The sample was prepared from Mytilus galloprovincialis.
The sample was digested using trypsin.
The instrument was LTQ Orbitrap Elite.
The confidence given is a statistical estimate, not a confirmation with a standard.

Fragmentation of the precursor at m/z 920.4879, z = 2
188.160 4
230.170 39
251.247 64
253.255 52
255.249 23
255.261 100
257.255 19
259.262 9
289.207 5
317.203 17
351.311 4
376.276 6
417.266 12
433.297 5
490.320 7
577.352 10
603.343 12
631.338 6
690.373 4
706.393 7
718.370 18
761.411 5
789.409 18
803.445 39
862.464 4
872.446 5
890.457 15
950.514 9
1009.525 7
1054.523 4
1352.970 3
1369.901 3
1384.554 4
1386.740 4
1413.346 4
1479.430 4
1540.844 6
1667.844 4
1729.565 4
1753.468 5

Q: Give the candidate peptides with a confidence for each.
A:
1. (+229.16)-SQWSATFPESGGK(+229.16) | 99%

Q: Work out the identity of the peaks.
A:
y1 376.276
y2 433.297
y3 490.320
y4 577.352
y5 706.393
y6 803.445
y7 950.514
b1 317.203
b3 631.338
b4 718.370
b5 789.409
b6 890.457
b6-H2O 872.446
a1 289.207
a2 417.266
a3 603.343
a4 690.373
a5 761.411
a6 862.464
whole tag 230.170